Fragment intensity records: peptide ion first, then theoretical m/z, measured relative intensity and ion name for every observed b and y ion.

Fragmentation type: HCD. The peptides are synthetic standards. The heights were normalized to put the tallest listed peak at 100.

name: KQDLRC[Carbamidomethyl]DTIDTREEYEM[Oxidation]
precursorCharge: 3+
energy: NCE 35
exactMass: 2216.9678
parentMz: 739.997
msms:
- [166.053, 100, "y1"]
- [257.161, 5, "b2"]
- [295.096, 7, "y2"]
- [321.190, 2, "b5++"]
- [372.188, 15, "b3"]
- [401.205, 2, "b6++"]
- [458.159, 3, "y3"]
- [458.719, 16, "b7++"]
- [485.272, 3, "b4"]
- [509.243, 8, "b8++"]
- [565.785, 2, "b9++"]
- [623.298, 7, "b10++"]
- [641.373, 3, "b5"]
- [751.873, 3, "b12++"]
- [816.394, 3, "b13++"]
- [880.915, 17, "b14++"]
- [916.431, 9, "b7"]
- [923.901, 4, "y14++"]
- [962.447, 8, "b15++"]
- [973.393, 12, "y7"]
- [981.414, 5, "y15++"]
- [1017.478, 2, "b8"]
- [1026.968, 8, "b16++"]
- [1045.444, 3, "y16++"]
- [1088.420, 4, "y8"]
- [1245.589, 7, "b10"]

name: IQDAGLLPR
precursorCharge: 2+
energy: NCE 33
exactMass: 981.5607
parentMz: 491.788
msms:
- [175.119, 33, "y1"]
- [242.150, 16, "b2"]
- [272.172, 18, "y2"]
- [357.177, 18, "b3"]
- [385.256, 13, "y3"]
- [555.361, 21, "y5"]
- [626.398, 38, "y6"]
- [741.425, 100, "y7"]
- [869.484, 23, "y8"]

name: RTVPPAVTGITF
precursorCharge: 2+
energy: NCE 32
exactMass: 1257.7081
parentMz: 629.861
msms:
- [166.086, 34, "y1"]
- [258.156, 2, "b2"]
- [267.134, 73, "y2"]
- [311.687, 6, "b6++"]
- [357.224, 24, "b3"]
- [361.221, 8, "b7++"]
- [411.745, 8, "b8++"]
- [440.256, 6, "b9++"]
- [454.277, 3, "b4"]
- [496.798, 4, "b10++"]
- [547.322, 16, "b11++"]
- [622.367, 65, "b6"]
- [721.436, 43, "b7"]
- [822.483, 22, "b8"]
- [879.505, 100, "b9"]
- [902.498, 9, "y9"]
- [992.589, 41, "b10"]
- [1093.636, 4, "b11"]

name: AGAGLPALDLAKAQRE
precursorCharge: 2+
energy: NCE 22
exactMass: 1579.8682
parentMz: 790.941
msms:
- [257.124, 12, "b4"]
- [304.162, 2, "y2"]
- [370.208, 42, "b5"]
- [432.220, 3, "y3"]
- [467.261, 2, "b6"]
- [503.257, 10, "y4"]
- [538.298, 3, "b7"]
- [606.341, 100, "y11++"]
- [631.352, 6, "y5"]
- [651.382, 5, "b8"]
- [662.883, 5, "y12++"]
- [691.394, 10, "y13++"]
- [702.389, 5, "y6"]
- [717.415, 7, "b15++"]
- [726.912, 7, "y14++"]
- [755.423, 3, "y15++"]
- [766.409, 7, "b9"]
- [815.473, 12, "y7"]
- [879.493, 2, "b10"]
- [930.500, 9, "y8"]
- [950.531, 2, "b11"]
- [1043.584, 5, "y9"]
- [1078.625, 3, "b12"]
- [1114.621, 4, "y10"]
- [1149.663, 1, "b13"]
- [1211.674, 62, "y11"]

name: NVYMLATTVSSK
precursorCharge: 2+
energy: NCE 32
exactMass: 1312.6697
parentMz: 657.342
msms:
- [147.113, 16, "y1"]
- [214.119, 99, "b2"]
- [234.145, 13, "y2"]
- [321.177, 34, "y3"]
- [377.182, 76, "b3"]
- [420.245, 23, "y4"]
- [508.222, 9, "b4"]
- [521.293, 27, "y5"]
- [621.307, 4, "b5"]
- [622.341, 40, "y6"]
- [692.344, 3, "b6"]
- [693.378, 73, "y7"]
- [806.462, 74, "y8"]
- [937.502, 63, "y9"]
- [1100.566, 100, "y10"]

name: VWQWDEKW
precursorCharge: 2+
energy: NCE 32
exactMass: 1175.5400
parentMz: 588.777
msms:
- [205.097, 80, "y1"]
- [286.155, 100, "b2"]
- [333.192, 59, "y2"]
- [414.214, 23, "b3"]
- [462.235, 44, "y3"]
- [577.262, 47, "y4"]
- [763.341, 99, "y5"]
- [891.400, 68, "y6"]
- [1077.479, 25, "y7"]

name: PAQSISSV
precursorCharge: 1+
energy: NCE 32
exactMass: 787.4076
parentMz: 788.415
msms:
- [169.097, 16, "b2"]
- [205.118, 3, "y2"]
- [292.150, 5, "y3"]
- [297.156, 100, "b3"]
- [384.188, 71, "b4"]
- [492.266, 1, "y5"]
- [497.272, 12, "b5"]
- [584.304, 10, "b6"]
- [620.325, 3, "y6"]
- [671.336, 3, "b7"]

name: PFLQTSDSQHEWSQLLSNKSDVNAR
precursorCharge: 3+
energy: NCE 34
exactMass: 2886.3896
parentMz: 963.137
msms:
- [175.119, 15, "y1"]
- [245.128, 100, "b2"]
- [246.156, 5, "y2"]
- [358.213, 31, "b3"]
- [360.199, 10, "y3"]
- [395.214, 3, "y7++"]
- [459.267, 44, "y4"]
- [486.271, 12, "b4"]
- [495.752, 2, "y9++"]
- [571.267, 4, "b10++"]
- [574.294, 12, "y5"]
- [587.319, 3, "b5"]
- [608.836, 3, "y11++"]
- [635.789, 8, "b11++"]
- [661.326, 34, "y6"]
- [716.381, 5, "y13++"]
- [772.344, 5, "b13++"]
- [789.421, 16, "y7"]
- [809.421, 3, "y14++"]
- [836.374, 5, "b14++"]
- [873.942, 3, "y15++"]
- [876.410, 3, "b8"]
- [903.464, 16, "y8"]
- [942.472, 11, "y16++"]
- [990.496, 59, "y9"]
- [1006.501, 2, "y17++"]
- [1049.995, 9, "b18++"]
- [1103.580, 38, "y10"]
- [1107.530, 4, "y19++"]
- [1141.527, 3, "b10"]
- [1151.046, 6, "y20++"]
- [1201.570, 9, "y21++"]
- [1216.664, 17, "y11"]
- [1265.599, 5, "y22++"]
- [1270.570, 4, "b11"]
- [1322.141, 4, "y23++"]
- [1344.723, 10, "y12"]
- [1431.755, 21, "y13"]
- [1617.834, 15, "y14"]
- [1746.877, 7, "y15"]

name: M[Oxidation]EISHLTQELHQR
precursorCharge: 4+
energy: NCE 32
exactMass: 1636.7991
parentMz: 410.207
msms:
- [175.119, 35, "y1"]
- [220.622, 52, "y3++"]
- [277.085, 4, "b2"]
- [277.164, 26, "y4++"]
- [303.178, 66, "y2"]
- [307.634, 1, "b5++"]
- [341.685, 5, "y5++"]
- [342.189, 2, "y8+++"]
- [387.876, 25, "y9+++"]
- [405.714, 6, "y6++"]
- [416.886, 31, "y10+++"]
- [440.236, 100, "y3"]
- [454.581, 6, "y11+++"]
- [456.238, 40, "y7++"]
- [512.780, 21, "y8++"]
- [553.320, 40, "y4"]
- [581.310, 8, "y9++"]
- [624.826, 5, "y10++"]
- [681.368, 2, "y11++"]
- [682.363, 44, "y5"]
- [810.422, 15, "y6"]
- [911.469, 15, "y7"]
- [1024.553, 8, "y8"]

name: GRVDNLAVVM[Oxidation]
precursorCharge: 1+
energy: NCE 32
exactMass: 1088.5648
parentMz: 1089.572
msms:
- [214.130, 6, "b2"]
- [265.122, 4, "y2"]
- [313.198, 4, "b3"]
- [428.225, 100, "b4"]
- [542.268, 16, "b5"]
- [726.389, 14, "b7"]
- [825.458, 24, "b8"]
- [924.526, 54, "b9"]